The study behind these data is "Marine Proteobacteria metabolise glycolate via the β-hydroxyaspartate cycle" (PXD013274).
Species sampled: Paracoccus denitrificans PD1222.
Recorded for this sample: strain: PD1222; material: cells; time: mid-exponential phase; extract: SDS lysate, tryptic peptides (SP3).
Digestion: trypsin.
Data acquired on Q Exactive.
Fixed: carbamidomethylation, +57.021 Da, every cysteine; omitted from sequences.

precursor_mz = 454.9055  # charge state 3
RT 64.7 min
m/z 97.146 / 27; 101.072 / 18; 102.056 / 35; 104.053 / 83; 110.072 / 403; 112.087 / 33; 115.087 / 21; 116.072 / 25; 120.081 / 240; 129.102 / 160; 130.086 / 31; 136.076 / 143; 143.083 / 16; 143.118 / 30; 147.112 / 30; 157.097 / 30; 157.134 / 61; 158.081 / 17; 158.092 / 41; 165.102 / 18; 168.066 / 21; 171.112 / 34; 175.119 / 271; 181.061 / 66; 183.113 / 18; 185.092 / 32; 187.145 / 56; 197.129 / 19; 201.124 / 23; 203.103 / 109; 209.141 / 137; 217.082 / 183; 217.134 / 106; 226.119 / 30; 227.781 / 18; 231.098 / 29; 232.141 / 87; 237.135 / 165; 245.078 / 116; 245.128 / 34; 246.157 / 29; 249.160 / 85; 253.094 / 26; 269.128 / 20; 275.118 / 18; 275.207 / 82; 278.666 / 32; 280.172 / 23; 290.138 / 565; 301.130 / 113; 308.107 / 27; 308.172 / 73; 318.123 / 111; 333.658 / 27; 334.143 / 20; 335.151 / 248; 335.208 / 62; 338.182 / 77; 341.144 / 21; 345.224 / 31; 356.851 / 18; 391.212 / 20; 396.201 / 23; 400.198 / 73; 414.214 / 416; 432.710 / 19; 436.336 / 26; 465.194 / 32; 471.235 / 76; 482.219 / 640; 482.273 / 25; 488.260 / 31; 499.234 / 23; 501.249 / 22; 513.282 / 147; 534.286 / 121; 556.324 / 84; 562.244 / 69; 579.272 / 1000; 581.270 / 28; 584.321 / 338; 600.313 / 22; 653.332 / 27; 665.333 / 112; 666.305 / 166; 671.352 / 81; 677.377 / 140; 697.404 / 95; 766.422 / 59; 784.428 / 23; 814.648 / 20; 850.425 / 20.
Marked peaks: 175.12 [y1], 335.15 [y2], 482.22 [y3], 579.27 [y4], 290.14 [y4 2+], 666.31 [y5], 333.66 [y5 2+], 850.43 [y7], 414.21 [b3], 513.28 [b4], 584.32 [b5], 697.40 [b6], 158.09 [y1-NH3], 318.12 [y2-NH3], 465.19 [y3-NH3], 562.24 [y4-NH3], 396.20 [b3-H2O], 766.42 [b7-H2O], 249.16 [a2], 556.32 [a5], 143.12 [internal VA-CO], 157.10 [internal SP-CO], 171.11 [internal VA], 183.11 [internal LS-H2O], 185.09 [internal SP], 201.12 [internal LS], 209.14 [internal HV-CO], 217.13 [internal PF-CO], 237.14 [internal HV], 245.13 [internal PF], 301.13 [internal YH], 308.11 [internal FC], 308.17 [internal HVA], 400.20 [internal YHV], 471.24 [internal YHVA], 110.07 [immonium H], 112.09 [immonium R-NH3], 120.08 [immonium F], 136.08 [immonium Y]
Best hit: LYHVALSPFCR (99%)
Formula: C63H95N17O15S; Monoisotopic mass: 1361.6914 Da; Precursor error: +2.4 ppm; Protein: Glutathione S-transferase, N-terminal domain (Pden_2289, A1B4D6); Species: Paracoccus denitrificans